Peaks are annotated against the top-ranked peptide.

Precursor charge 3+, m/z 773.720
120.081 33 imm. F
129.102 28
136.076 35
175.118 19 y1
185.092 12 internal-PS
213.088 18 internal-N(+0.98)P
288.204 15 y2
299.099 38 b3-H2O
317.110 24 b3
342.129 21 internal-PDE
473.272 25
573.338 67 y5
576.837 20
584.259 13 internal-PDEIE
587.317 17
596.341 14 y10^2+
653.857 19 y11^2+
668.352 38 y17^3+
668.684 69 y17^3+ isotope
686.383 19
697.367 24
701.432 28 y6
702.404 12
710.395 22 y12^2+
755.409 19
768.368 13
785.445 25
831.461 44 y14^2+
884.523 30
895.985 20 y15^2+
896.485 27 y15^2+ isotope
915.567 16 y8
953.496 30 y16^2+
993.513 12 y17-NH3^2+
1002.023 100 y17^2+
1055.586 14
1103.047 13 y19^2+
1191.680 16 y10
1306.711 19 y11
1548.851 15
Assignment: NSN(+0.98)PDEIEIDFETLKPSTLR
Match confidence: uncertain
Competing matches: N(+0.98)SNPDEIEIDFETLKPSTLR, uncertain
Source protein: Bromodomain-containing protein 4 (Brd4, Q9ESU6)
Position in protein: 647-666
Taxon: Mus musculus

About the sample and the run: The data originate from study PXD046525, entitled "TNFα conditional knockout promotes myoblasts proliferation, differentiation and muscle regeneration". The sample under study is from Mus musculus. Nuclear/cytoplasmic protein kit extraction, sonication, acetone precipitation, trypsin digestion, DTT/IAA; nanoLC (EASY-nLC 1200, 25 cm C18, 90 min gradient) on Orbitrap Exploris 480 with FAIMS (-45/-65 V), DDA top-25 HCD. Conditions of this sample: material: primary myoblasts; genotype: floxed control (Tnf flox); time: 2 days differentiation; extract: nuclear protein fraction. Proteins were cut into peptides with trypsin. Peptides were fragmented with HCD and the spectra were recorded on Orbitrap Exploris 480.